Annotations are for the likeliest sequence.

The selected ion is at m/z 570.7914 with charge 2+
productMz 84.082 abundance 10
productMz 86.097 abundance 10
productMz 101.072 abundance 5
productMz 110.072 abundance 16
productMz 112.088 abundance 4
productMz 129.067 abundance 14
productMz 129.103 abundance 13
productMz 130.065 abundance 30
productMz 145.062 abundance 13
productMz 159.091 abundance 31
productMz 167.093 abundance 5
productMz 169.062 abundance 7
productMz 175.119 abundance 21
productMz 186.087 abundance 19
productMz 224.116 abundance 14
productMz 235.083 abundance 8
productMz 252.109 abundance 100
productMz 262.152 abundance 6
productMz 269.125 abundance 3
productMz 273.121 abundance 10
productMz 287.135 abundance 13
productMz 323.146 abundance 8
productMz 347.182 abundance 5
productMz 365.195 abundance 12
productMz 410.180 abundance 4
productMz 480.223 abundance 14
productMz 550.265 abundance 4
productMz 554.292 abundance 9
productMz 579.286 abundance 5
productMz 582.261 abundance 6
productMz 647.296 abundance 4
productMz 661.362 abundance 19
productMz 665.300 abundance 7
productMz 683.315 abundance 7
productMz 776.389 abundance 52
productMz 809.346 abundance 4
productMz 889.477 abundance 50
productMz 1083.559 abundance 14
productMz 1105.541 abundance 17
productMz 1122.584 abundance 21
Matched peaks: {"86.097": "immonium L/I", "110.072": "immonium H", "112.088": "immonium R-NH3", "175.119": "y1", "224.116": "a2", "252.109": "b2", "262.152": "y2", "347.182": "b3-H2O", "365.195": "b3", "480.223": "b4", "579.286": "b5", "661.362": "y7", "776.389": "y8", "889.477": "y9", "1083.559": "y10"}
Peptide: GH(+57.02)IDVAASASR (likely, 75%); else (+57.02)-GHIDVAASASR (long shot, 10%)
Protein match: Leucine--tRNA ligase (leuS, Q9HX33); Organism: Pseudomonas aeruginosa; Observed mass: 1139.568 Da

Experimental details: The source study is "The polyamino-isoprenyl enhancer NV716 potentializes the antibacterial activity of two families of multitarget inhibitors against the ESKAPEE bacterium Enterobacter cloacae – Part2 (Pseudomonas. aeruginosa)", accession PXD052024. organism=Pseudomonas aeruginosa BWHPSA046. Recorded for this sample: strain: PAO1; material: total cell lysate; extract: streptavidin enrichment of desthiobiotin-clicked proteins. The sample was digested using trypsin. The peptides were measured on Q Exactive Plus. Fragment m/z values are singly charged equivalents where a charge could be assigned, and as recorded otherwise.